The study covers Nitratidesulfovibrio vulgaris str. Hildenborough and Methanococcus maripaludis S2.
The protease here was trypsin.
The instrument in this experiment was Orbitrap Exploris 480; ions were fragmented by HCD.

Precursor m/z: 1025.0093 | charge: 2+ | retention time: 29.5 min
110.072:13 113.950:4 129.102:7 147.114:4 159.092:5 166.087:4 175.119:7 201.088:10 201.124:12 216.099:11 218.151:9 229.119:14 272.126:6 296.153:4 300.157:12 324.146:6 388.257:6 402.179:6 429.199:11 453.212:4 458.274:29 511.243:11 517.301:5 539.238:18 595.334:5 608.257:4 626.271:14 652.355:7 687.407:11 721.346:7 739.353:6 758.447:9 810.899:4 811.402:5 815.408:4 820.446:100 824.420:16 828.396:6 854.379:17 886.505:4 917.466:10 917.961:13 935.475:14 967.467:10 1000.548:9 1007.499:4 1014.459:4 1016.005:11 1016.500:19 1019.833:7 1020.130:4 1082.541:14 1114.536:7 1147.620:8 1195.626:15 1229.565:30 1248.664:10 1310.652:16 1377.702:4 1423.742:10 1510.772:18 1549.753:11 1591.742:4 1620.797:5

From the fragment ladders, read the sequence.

Precursor m/z 1025.0093 at 2+ works out to 2048.004 Da neutral mass.

y series, read from the C-terminus, beginning at water plus a proton (19.018):
y1 175.119: +156.101 = R
y(n) 458.274: +283.155 = a gap of unknown composition
y(n) 595.334: +137.060 = H
y(n) 652.355: +57.021 = G
y(n) 820.446: +168.091 = perhaps A + P (order unknown)
y(n) 935.475: +115.029 = D
y(n) 1082.541: +147.066 = F
y(n) 1195.626: +113.085 = L/I
y(n) 1310.652: +115.026 = D
y(n) 1423.742: +113.090 = L/I
y(n) 1510.772: +87.030 = S
End of the y ladder to MH+: 538.24 = a gap of unknown composition

b fragments, read from the N-terminus, starting with one proton (1.007):
b2 216.099: +215.092 = perhaps N + T, or Q + S (order unknown)
b3 402.179: +186.080 = W
b4 539.238: +137.059 = H
b5 626.271: +87.033 = S
b6 739.353: +113.082 = L/I
b7 854.379: +115.026 = D
b8 967.467: +113.088 = L/I
b9 1114.536: +147.069 = F
b10 1229.565: +115.029 = D
b(n) 1591.742: +362.177 = a gap of unknown composition

Partial sequence: [215.092 Da]WHSLDLFD[168.091 Da]GH[283.155 Da]R. L stands for leucine or isoleucine, which have the same mass.

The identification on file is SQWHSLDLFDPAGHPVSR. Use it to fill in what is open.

The gap of 215.092 is SQ, calculated 215.091.
The gap of 168.091 is PA, calculated 168.090.
The gap of 283.155 is PVS, calculated 283.153.
The peptide's calculated mass is 2047.986 Da.

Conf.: 99%
Explained peaks: y1 at 175.119, y4 at 458.274, y5 at 595.334, y6 at 652.355, y8 at 820.446, y9 at 935.475, y10 at 1082.541, y11 at 1195.626, y12 at 1310.652, y13 at 1423.742, y14 at 1510.772, y15^2 at 824.420, y16^2 at 917.466, b2 at 216.099, b3 at 402.179, b4 at 539.238, b5 at 626.271, b6 at 739.353, b7 at 854.379, b8 at 967.467, b9 at 1114.536, b10 at 1229.565, b14 at 1591.742, y15-18^2 at 815.408, b5-18 at 608.257, b6-18 at 721.346, a4 at 511.243, precursor-18^2 at 1016.005, precursor-17^2 at 1016.500, internal SL at 201.124, internal WH-28 at 296.153, internal WH at 324.146, internal HSLD at 453.212, H immonium at 110.072, W immonium at 159.092, y16^2 iso1 at 917.961
Probably co-isolated: DIAEANGETFNQAGLEAVAK (2+), giving y1 at 147.114, y2 at 218.151, b2 at 229.119, b3 at 300.157, y4 at 388.257, b4 at 429.199, y5 at 517.301, y7 at 687.407, y8 at 758.447, y9 at 886.505, y10 at 1000.548, y11 at 1147.620, y12 at 1248.664, y13 at 1377.702